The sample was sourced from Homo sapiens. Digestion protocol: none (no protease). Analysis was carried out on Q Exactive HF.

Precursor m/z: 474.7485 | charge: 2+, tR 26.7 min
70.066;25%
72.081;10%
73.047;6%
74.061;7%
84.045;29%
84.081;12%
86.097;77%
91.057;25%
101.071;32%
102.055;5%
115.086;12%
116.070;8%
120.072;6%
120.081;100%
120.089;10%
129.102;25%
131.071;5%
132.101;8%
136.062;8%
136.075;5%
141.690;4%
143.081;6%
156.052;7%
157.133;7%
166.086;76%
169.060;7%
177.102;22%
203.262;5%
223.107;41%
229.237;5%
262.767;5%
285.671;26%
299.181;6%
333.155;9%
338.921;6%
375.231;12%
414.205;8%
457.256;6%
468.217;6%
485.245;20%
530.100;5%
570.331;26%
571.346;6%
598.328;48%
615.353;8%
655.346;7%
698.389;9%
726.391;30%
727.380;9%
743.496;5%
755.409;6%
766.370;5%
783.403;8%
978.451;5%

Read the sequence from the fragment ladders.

The precursor m/z of 474.7485 at charge 2+ translates to a neutral mass of 947.482 Da.

Here is the b series, read from the N-terminus and starting from a proton (1.007):
b2 143.081: +142.074 = possibly A + A
b3 299.181: +156.100 = R
b4 414.205: +115.024 = D
b5 485.245: +71.040 = A
b6 598.328: +113.083 = L/I
b7 726.391: +128.063 = Q
b8 783.403: +57.012 = G
Subtracting water and the last b ion from MH+: 147.08 = F

So far the sequence reads [142.074]RDALQGF, with masses in place of the unread parts. Mass does not tell L from I, so L stands for either.

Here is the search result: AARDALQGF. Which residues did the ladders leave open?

142.074 Da is AA, whose residues add up to 142.074.
Its calculated mass is 947.482 Da, and the precursor gives 947.482.

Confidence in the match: 99%
Peak annotations:
120.081  F immonium
86.097  L/I immonium
166.086  y(1)
598.328  b(6)
223.107  y(2)
101.071  Q immonium
726.391  b(7)
84.045  Q-NH3 immonium
570.331  a(6)
485.245  b(5)
115.086  a(2)
698.389  a(7)
333.155  y(3)-H2O
783.403  b(8)
414.205  b(4)
468.217  b(5)-NH3
755.409  a(8)
299.181  b(3)
143.081  b(2)